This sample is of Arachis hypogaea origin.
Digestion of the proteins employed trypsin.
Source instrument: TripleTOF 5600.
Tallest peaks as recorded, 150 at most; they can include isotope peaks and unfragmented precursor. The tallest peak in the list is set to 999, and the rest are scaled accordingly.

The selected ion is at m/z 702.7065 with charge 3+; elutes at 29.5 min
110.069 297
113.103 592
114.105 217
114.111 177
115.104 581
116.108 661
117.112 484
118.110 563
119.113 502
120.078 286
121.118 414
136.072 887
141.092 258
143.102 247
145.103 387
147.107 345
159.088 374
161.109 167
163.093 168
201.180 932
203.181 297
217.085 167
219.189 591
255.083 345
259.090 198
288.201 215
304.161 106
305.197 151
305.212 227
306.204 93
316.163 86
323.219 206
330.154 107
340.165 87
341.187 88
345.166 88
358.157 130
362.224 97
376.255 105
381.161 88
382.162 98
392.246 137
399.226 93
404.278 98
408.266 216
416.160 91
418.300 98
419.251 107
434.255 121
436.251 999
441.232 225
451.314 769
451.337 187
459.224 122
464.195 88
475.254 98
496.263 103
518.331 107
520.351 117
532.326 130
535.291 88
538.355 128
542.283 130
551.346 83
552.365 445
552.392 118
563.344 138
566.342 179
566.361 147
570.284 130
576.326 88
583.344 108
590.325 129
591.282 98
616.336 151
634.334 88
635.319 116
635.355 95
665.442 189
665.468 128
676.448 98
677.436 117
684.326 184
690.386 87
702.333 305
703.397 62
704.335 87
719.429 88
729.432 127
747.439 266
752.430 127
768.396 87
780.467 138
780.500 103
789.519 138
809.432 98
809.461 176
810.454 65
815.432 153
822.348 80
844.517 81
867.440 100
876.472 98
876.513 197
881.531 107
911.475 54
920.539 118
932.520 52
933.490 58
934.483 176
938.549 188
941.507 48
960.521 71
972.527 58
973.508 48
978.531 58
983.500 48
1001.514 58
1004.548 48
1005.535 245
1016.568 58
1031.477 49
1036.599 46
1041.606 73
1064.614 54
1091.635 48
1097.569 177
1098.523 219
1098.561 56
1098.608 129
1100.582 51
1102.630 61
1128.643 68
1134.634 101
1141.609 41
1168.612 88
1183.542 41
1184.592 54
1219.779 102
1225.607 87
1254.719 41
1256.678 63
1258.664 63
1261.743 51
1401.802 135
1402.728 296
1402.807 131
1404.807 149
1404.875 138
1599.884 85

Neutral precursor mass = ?
Neutral mass = 3 × (m/z − 1.00728) = 2105.098 Da.

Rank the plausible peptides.
* [iTRAQ8plex]-MPTLEEYGTN[Deamidated]LTK[iTRAQ8plex], probability 99%

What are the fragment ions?
451.314 y_1; 552.365 y_2; 665.442 y_3; 780.467 y_4; 881.531 y_5; 938.549 y_6; 436.251 b_1; 747.439 b_4; 876.472 b_5; 1005.535 b_6; 1225.607 b_8; 920.539 y_6-H2O; 616.336 b_3-H2O; 729.432 b_4-H2O; 408.266 a_1; 441.232 int. PTLE; 305.212 tag ion; 113.103 reporter ion; 114.105 reporter ion; 114.111 reporter ion; 115.104 reporter ion; 116.108 reporter ion; 117.112 reporter ion; 118.110 reporter ion; 119.113 reporter ion; 121.118 reporter ion

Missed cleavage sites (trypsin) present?
None present.

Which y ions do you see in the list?
y1, y2, y3, y4, y5 and y6.